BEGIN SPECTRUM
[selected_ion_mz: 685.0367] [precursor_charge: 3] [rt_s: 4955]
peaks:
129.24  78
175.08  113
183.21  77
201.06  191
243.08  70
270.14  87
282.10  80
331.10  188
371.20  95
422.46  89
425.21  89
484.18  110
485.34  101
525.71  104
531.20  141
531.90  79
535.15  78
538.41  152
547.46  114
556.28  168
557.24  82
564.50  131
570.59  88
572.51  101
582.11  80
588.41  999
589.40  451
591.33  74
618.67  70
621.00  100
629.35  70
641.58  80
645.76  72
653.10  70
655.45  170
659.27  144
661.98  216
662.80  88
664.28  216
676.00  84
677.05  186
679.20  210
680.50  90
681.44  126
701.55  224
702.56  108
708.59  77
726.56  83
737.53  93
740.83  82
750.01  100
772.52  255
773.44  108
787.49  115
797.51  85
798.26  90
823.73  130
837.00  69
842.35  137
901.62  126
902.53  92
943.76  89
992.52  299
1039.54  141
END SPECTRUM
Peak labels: 175.08 (y1), 331.10 (y3), 531.20 (y5), 588.41 (y6), 772.52 (y8), 901.62 (y9), 572.51 (y11++), 842.35 (y17++), 201.06 (b2), 371.20 (b4), 556.28 (b6), 653.10 (b7), 1039.54 (b11), 641.58 (b13++), 677.05 (b14++), 797.51 (b17++), 183.21 (b2-H2O), 282.10 (b3-H2O), 679.20 (prec-H2O+++), 557.24 (b6 isotope), 589.40 (y6 isotope), 773.44 (y8 isotope), 902.53 (y9 isotope)
Candidate sequences:
  LSVAGQPSLGEIEALGAEGVR	confident, 99%
Modifications: none; Protein: TIGR01244 family phosphatase (KEC54_07085, A0AAX3WM93); Residues: 10-30; Residues whose order the peaks leave open: L1-S2, V3-A4, G5-Q6, S8-G10, G19-V20

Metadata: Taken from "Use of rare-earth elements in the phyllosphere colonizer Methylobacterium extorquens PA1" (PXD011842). Organism(s): Methylorubrum extorquens PA1. Conditions of this sample: strain: PA1; material: bacterial cells; setting: in planta (Arabidopsis thaliana phyllosphere). The peptides result from digestion with trypsin. Acquisition: HCD on Orbitrap Fusion. MS2 resolution: low (0.5 m/z tolerance).